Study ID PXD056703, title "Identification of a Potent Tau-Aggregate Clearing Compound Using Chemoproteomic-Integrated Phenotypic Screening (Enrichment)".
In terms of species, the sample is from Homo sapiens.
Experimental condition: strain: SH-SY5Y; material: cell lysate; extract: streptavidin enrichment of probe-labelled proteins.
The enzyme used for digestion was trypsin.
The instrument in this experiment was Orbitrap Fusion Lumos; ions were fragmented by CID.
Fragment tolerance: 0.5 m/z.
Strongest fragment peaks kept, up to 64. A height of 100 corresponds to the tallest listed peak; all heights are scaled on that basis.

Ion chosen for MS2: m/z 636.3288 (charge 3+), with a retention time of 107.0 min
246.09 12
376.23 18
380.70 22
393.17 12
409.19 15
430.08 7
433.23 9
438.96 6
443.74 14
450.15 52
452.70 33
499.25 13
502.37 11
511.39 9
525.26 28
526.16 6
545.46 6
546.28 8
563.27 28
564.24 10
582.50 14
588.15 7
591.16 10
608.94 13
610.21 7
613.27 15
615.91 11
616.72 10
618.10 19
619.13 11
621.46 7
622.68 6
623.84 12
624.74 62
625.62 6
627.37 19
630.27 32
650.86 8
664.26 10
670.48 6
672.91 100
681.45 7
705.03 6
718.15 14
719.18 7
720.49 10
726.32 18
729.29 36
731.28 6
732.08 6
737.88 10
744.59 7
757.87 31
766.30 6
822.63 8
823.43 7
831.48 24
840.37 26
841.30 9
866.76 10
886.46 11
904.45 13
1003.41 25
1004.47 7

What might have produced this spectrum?
[TMT6plex]-GVINM[Oxidation]GSYNYLGFAR (prob. 0.99)

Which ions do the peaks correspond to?
246.09 [y2] | 393.17 [y3] | 443.74 [b7-H2O++] | 450.15 [y4] | 452.70 [b7++] | 499.25 [b3] | 502.37 [y8++] | 525.26 [b8-H2O++] | 563.27 [y5] | 564.24 [y5 M+1] | 591.16 [b9++] | 613.27 [b4] | 630.27 [p-H2O+++] | 672.91 [b10++] | 705.03 [y12++] | 720.49 [b11-H2O++] | 726.32 [y6] | 729.29 [b11++] | 757.87 [b12++] | 831.48 [b13++] | 840.37 [y7] | 841.30 [y7 M+1] | 866.76 [b14++] | 904.45 [b7] | 1003.41 [y8] | 1004.47 [y8 M+1]

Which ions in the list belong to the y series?
y2, y3, y4, y5, y6, y7, y8 and y12.